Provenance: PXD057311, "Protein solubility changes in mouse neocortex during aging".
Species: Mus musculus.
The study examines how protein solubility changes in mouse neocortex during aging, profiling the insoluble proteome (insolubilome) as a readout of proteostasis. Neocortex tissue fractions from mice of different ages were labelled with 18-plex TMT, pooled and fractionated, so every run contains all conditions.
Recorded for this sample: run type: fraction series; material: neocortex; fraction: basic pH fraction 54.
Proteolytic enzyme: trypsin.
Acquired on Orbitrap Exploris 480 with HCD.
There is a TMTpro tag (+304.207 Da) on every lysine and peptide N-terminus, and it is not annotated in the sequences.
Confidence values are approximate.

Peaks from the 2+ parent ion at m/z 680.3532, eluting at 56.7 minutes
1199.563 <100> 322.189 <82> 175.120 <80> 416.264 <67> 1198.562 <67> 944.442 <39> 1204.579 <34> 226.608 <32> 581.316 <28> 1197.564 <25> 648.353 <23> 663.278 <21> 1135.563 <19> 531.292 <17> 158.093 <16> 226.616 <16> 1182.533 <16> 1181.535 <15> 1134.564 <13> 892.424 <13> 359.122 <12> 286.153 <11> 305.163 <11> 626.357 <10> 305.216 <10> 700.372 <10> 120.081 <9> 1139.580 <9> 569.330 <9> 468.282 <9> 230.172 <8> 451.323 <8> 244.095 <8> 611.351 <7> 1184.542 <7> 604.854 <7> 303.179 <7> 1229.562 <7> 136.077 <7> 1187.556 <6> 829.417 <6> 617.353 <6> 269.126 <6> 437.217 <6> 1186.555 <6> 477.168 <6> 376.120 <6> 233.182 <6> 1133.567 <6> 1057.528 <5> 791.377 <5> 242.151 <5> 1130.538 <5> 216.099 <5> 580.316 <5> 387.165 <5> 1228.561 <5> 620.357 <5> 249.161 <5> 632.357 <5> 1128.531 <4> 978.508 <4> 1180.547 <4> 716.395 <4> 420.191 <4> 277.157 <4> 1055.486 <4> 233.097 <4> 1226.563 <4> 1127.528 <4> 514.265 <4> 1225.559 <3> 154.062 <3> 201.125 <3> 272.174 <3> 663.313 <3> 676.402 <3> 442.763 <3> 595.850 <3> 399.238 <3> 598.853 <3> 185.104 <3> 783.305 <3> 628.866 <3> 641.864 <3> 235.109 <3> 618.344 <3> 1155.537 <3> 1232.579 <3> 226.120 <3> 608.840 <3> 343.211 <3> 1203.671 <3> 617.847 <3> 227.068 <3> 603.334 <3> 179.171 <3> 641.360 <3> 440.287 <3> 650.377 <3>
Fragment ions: 175.120 (y1) | 303.179 (y2) | 416.264 (y3) | 531.292 (y4) | 791.377 (y6) | 892.424 (y7) | 468.282 (b1) | 569.330 (b2) | 700.372 (b3) | 829.417 (b4) | 944.442 (b5) | 1057.528 (b6) | 158.093 (y1-NH3) | 286.153 (y2-NH3) | 399.238 (y3-NH3) | 514.265 (y4-NH3) | 440.287 (a1) | 376.120 (MED internal) | 477.168 (TMED internal) | 136.077 (Imm-Y) | 305.216 (intact tag)
What it could be:
1) YTMEDIQR: 0.99
Formula: C52[13C]7H95N13[15N]2O19S; Theoretical neutral mass: 1358.6825 Da; Share of listed intensity explained: 29%; Cleavages seen: 7 of 7; Species: Mus musculus; Neutral mass: 1358.692 Da; Order not fixed by the main ion series: none